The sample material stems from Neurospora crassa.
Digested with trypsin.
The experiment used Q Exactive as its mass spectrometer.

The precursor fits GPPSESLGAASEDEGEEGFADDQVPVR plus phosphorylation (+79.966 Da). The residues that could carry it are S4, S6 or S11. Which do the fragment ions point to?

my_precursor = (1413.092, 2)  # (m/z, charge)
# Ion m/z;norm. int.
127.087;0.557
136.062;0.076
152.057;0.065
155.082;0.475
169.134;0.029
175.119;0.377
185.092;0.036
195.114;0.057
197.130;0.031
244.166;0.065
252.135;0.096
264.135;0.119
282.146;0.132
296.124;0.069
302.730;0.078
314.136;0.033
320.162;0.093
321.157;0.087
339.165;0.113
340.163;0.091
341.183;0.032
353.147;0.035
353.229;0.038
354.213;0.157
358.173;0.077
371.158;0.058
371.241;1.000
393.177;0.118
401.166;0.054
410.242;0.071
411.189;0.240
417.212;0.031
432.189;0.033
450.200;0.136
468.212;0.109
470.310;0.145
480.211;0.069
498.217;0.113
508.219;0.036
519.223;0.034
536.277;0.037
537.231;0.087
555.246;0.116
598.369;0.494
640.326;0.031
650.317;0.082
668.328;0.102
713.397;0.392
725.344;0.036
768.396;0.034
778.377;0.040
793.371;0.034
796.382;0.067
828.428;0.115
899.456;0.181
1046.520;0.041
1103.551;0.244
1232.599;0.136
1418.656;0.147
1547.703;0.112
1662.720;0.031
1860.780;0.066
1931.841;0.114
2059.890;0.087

Ion(s) b6 at 555.246, b7 at 668.328 and b9 at 796.382: match for S11, no match for S6. ion(s): b4 at 339.165, b5 at 468.212 and b6 at 555.246 | fits: S11 | does not fit: S4. The modified site is S11, giving GPPSESLGAAS(ph)EDEGEEGFADDQVPVR.

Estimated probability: 99%
Explained peaks:
ion	m/z
y3	371.241
a2	127.087
y5	598.369
b2	155.082
y6	713.397
y1	175.119
y10	1103.551
internal PPSE	411.189
y8	899.456
y3-NH3	354.213
y13	1418.656
y4	470.310
b5-H2O	450.200
y11	1232.599
internal PPS	282.146
internal PPS-H2O	264.135
b6	555.246
y7	828.428
y18-H3PO4	1931.841
internal PPSES	498.217
b4	339.165
y14	1547.703
b5	468.212
b7	668.328
b3	252.135
y20-H3PO4	2059.890
b6-H2O	537.231
b4-H2O	321.157
b7-H2O	650.317
internal PSE-H2O	296.124
b9	796.382
y17-H3PO4	1860.780
internal PP	195.114
internal PSES	401.166
y9	1046.520
b9-H2O	778.377
y3-H2O	353.229
b8	725.344
internal PS	185.092
a9	768.396
internal PSE	314.136
y15	1662.720
internal VP	197.130
internal VP-CO	169.134